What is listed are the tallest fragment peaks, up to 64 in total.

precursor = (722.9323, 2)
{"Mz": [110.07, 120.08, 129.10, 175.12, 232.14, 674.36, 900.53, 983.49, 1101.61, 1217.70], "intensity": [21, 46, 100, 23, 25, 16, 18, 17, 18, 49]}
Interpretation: KVFGIILAGGEGKR
Estimated confidence: 0.90
Modified residues: none; Chemical formula: C66H113N19O17; Calculated mass: 1443.8562 Da; Bond coverage: 4 of 13; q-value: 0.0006; Precursor neutral mass: 1443.850 Da; Order taken from the database: K1-V2, F3-I5, A8-K13
Marked peaks:
120.08  F immonium
175.12  y(1)
674.36  y(7)
900.53  y(9)
1217.70  y(12)

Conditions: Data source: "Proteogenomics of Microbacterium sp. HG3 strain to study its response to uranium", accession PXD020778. The sample under study is from Microbacterium sp. Sample conditions: strain: HG3. For digestion, trypsin was used. Acquisition instrument: Q Exactive HF.